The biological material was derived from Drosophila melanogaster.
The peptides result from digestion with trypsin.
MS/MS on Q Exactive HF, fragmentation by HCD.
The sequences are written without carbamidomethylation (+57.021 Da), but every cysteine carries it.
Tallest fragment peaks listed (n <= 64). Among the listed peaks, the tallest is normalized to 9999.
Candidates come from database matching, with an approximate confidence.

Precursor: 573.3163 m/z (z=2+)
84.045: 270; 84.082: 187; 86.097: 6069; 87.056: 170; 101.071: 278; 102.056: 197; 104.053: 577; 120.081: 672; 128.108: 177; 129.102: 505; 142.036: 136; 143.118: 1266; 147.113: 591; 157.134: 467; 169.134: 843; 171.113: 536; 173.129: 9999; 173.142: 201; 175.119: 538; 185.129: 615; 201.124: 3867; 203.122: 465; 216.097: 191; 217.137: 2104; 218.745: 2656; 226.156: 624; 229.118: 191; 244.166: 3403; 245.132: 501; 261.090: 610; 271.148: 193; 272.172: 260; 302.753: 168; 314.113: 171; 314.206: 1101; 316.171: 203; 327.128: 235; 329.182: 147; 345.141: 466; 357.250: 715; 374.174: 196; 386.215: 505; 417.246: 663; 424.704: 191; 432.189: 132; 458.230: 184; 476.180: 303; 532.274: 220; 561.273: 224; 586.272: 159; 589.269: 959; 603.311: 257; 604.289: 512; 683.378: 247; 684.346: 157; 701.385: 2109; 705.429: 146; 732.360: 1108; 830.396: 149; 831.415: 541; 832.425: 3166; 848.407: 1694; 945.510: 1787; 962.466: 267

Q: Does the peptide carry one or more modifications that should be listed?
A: None.

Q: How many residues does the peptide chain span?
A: Its length is 10 residues.

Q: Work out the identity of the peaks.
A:
| m/z | ion |
|---|---|
| 147.113 | y1 +K |
| 244.166 | y2 +P |
| 357.250 | y3 +L |
| 701.385 | y6 +ESQ |
| 832.425 | y7 +M |
| 945.510 | y8 +I |
| 201.124 | b2 +SI |
| 314.206 | b3 +I |
| 129.102 | y1-H2O |
| 226.156 | y2-H2O |
| 683.378 | y6-H2O |
| 173.129 | a2 |
| 216.097 | SQ internal |
| 217.137 | IM-CO internal |
| 245.132 | IM internal |
| 261.090 | ME internal |
| 327.128 | ESQ-H2O internal |
| 329.182 | SQL internal |
| 345.141 | ESQ internal |
| 374.174 | IME internal |
| 476.180 | MESQ internal |
| 84.045 | Imm-E-H2O |
| 84.082 | Imm-K-NH3 |
| 86.097 | Imm-L/I |
| 101.071 | Imm-Q |
| 102.056 | Imm-E |
| 104.053 | Imm-M |

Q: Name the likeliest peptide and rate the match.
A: SIIMESQLPK (prob. 99%)
Another precursor seems to contribute: LAMVEADLER, charge 2, m/z 573.80; its peaks: y1 175.119, b2 185.129, b3 316.171, y3 417.246, y4 532.274, y5 603.311, y8 962.466